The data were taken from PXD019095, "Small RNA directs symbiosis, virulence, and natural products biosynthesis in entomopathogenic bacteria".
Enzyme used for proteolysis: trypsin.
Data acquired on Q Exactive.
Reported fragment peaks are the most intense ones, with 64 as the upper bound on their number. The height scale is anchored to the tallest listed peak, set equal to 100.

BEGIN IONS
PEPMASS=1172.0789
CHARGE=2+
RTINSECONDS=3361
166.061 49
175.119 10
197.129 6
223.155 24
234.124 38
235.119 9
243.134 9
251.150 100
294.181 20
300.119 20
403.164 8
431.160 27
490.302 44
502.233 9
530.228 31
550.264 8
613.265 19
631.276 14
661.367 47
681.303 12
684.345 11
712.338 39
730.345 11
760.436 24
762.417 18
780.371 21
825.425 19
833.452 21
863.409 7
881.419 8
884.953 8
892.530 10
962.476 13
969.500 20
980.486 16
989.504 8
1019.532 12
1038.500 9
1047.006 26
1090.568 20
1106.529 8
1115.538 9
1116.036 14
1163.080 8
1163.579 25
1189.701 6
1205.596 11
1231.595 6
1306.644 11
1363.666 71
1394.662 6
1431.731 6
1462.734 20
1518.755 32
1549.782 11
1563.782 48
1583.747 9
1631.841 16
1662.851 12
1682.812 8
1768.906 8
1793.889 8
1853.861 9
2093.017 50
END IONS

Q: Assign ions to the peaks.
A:
y2	294.181
y4	490.302
y6	661.367
y7	762.417
y8	833.452
y9	1019.532
y10	1090.568
y11	1205.596
y12	1306.644
y13	1363.666
y14	1462.734
y15	1563.782
y16	1662.851
y17	1793.889
y20	2093.017
y20++	1047.006
y21++	1115.538
b2	251.150
b5	550.264
b6	681.303
b7	780.371
b8	881.419
b9	980.486
b18	1853.861
y20-NH3++	1038.500
y21-H2O++	1106.529
b8-H2O	863.409
b9-H2O	962.476
a2	223.155
p-H2O++	1163.080
internal PV	197.129
internal HP	235.119
internal PSD	300.119
internal PSDM	431.160
internal PSDMV	530.228
internal PSDMVT	631.276
y21++ 13C	1116.036

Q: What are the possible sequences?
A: IHPSDMVTVGTDAWATGNPVFK (prob. 99%)
Looks chimeric with: AIENFHISNNTINDVPEFIR (2+), giving y1 175.119, b6 712.338, y6 760.436, b7 825.425, y8 989.504, y12 1431.731, y13 1518.755, b14 1583.747, y14 1631.841, b15 1682.812, y15 1768.906